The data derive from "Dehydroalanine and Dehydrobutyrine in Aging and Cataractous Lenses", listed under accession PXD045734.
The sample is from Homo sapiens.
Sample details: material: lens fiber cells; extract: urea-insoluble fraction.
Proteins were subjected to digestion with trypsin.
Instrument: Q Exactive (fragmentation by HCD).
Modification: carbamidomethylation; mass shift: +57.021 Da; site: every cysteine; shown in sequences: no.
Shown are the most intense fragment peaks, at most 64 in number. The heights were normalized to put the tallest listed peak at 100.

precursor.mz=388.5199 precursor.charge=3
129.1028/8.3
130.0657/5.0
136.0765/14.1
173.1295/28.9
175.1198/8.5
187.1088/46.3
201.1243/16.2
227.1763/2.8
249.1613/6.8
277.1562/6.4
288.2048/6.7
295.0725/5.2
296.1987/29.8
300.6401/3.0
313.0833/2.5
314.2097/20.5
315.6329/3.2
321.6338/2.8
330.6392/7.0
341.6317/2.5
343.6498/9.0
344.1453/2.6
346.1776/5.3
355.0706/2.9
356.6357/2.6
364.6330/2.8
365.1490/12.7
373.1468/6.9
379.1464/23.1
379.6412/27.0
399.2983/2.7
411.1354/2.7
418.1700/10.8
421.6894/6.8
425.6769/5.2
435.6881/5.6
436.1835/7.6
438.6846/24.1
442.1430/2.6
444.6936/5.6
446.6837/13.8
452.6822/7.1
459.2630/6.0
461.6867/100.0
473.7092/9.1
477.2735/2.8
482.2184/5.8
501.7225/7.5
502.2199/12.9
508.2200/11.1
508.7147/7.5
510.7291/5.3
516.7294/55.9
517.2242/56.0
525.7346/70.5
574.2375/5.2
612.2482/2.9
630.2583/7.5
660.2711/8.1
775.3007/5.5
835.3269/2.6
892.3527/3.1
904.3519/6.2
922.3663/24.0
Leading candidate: no confident match
Precursor neutral mass: 1162.538 Da